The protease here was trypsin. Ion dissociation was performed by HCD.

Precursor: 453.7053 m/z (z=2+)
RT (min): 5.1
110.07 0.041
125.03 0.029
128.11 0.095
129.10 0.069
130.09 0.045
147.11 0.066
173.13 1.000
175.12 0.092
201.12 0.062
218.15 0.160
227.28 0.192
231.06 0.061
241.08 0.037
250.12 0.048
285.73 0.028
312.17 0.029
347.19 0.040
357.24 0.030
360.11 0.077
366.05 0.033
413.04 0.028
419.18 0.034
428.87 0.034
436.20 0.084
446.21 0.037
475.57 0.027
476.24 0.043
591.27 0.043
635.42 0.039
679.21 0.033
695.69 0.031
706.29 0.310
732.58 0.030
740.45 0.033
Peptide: SIDDEEAK
How sure: firm, 99%
Elemental formula: C36H59N9O18
Calculated monoisotopic mass: 905.3978 Da
Error: -1.9 ppm
Share of listed intensity explained: 65%
Backbone bonds with an ion: 6 of 7
Observed mass: 905.396 Da
Order not fixed by the main ion series: S1-I2
Interpreted peaks: 147.11 (y1 +K); 218.15 (y2 +A); 347.19 (y3 +E); 476.24 (y4 +E); 591.27 (y5 +D); 706.29 (y6 +D); 201.12 (b2 +SI); 129.10 (y1-H2O); 130.09 (y1-NH3); 173.13 (a2); 231.06 (int. DD); 360.11 (int. DDE)